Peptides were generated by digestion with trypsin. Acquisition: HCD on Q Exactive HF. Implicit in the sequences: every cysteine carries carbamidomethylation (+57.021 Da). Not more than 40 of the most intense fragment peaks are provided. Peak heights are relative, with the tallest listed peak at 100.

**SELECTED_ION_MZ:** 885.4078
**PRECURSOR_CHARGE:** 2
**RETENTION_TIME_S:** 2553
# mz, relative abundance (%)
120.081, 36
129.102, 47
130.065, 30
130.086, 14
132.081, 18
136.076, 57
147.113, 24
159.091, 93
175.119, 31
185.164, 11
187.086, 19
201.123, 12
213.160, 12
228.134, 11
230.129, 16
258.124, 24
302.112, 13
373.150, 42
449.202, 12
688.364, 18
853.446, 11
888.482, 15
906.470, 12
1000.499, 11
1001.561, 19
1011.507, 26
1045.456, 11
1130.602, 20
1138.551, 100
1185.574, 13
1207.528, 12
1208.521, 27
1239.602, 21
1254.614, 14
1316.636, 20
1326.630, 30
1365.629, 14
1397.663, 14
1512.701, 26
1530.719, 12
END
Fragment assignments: 1138.551 -> y9; 159.091 -> imm(W); 373.150 -> b3; 120.081 -> imm(F); 175.119 -> y1; 1326.630 -> y11; 1512.701 -> y13; 258.124 -> b2; 1239.602 -> y10; 230.129 -> a2; 1397.663 -> y12; 302.112 -> int. WD
Call: AWDASTPNESEFLFR [0.90]
Calculated mass: 1768.8057 Da
Cleavages seen: 6 of 14
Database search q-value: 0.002